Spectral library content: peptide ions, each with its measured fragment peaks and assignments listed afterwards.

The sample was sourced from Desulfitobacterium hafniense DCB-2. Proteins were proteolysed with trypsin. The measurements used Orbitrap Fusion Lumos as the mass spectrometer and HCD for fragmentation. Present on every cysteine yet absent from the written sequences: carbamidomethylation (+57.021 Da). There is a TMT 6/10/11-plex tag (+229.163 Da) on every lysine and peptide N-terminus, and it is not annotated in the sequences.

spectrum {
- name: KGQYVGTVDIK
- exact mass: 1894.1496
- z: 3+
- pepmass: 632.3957
n  M/Z  Relative intensity %  assignment
1  136.077  7.6  immonium Y
2  173.130  5.8  internal TV-CO
3  173.151  7.9
4  186.154  5.9
5  188.161  6.0
6  201.125  5.4  internal TV
7  218.151  6.1
8  221.161  7.0
9  222.159  6.9
10  230.172  78.3  whole tag
11  280.222  8.2
12  322.731  8.8  b2++
13  372.763  47.0
14  373.175  5.8  internal GTVD
15  376.279  53.4  y1
16  386.761  64.6  b3++
17  453.794  5.8
18  454.296  100.0
19  468.293  61.0  b4++
20  489.364  89.2  y2
21  503.830  33.4
22  517.828  27.4  b5++
23  546.339  33.8  b6++
24  574.851  6.9
25  582.866  20.0
26  587.433  10.2  b1
27  587.858  9.0  b7-H2O++
28  596.863  23.2  b7++
29  604.392  48.6  y3
30  623.379  6.3
31  626.726  12.1  parent-NH3+++
32  644.455  6.0  b2
33  646.398  5.6  b8++
34  703.461  18.6  y4
35  703.912  47.4  b9++
36  704.413  58.0  b9++ M+1
37  744.520  9.4  a3
38  750.456  6.0
39  752.465  5.7
40  753.465  5.9
41  772.515  18.6  b3
42  781.460  5.2
43  804.509  11.4  y5
44  834.009  6.3
45  861.531  48.6  y6
46  869.028  10.9
47  869.528  35.4
48  871.031  38.2
49  877.522  5.9
50  880.529  5.0
51  907.584  13.0  a4
52  935.579  15.1  b4
53  960.600  13.1  y7
54  1034.649  6.6  b5
55  1091.669  7.5  b6
56  1123.665  5.7  y8
57  1249.690  7.3
58  1252.699  8.3
59  1309.749  5.6
60  1406.815  11.6  b9
61  1579.921  6.2
62  1581.917  5.6
63  1585.939  5.2
64  1587.933  5.4
}
Confidence: 0.99